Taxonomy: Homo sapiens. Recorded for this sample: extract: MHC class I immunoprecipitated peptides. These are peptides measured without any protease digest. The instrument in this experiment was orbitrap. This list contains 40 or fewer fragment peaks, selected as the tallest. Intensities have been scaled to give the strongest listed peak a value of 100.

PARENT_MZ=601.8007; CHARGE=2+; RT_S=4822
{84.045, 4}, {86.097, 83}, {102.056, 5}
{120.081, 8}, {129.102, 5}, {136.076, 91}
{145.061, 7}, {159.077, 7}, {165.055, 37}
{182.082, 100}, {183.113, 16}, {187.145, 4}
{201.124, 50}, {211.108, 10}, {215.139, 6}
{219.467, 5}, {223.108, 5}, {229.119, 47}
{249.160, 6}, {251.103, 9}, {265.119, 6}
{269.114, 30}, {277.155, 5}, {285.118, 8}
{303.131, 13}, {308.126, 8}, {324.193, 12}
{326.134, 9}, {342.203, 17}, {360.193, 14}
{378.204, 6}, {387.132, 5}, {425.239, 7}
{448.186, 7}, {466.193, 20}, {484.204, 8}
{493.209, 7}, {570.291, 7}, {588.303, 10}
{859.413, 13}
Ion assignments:
- 182.08: y1
- 136.08: immonium Y
- 86.10: immonium L/I
- 201.12: a2
- 229.12: b2
- 269.11: y2
- 466.19: y5-18
- 342.20: b3
- 360.19: LYT-18 internal
- 303.13: GTGS internal
- 324.19: b3-18
- 211.11: b2-18
- 588.30: b5-18
- 251.10: y2-18
- 326.13: y3
- 308.13: y3-18
- 484.20: y5
- 145.06: GS internal
- 159.08: GT internal
- 215.14: TI internal
- 265.12: YT internal
- 249.16: LY-28 internal
- 378.20: LYT internal
- 277.16: LY internal
- 102.06: a1
- 187.15: TI-28 internal
- 84.05: immonium E-18
Ranking:
#1 EVLYTIGTGSY	99%
Chemical formula: C55H83N11O19; Precursor error: +0.1 ppm; Bond coverage: 6 of 10; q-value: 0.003; Protein's organism: Homo sapiens; Measured neutral mass: 1201.587 Da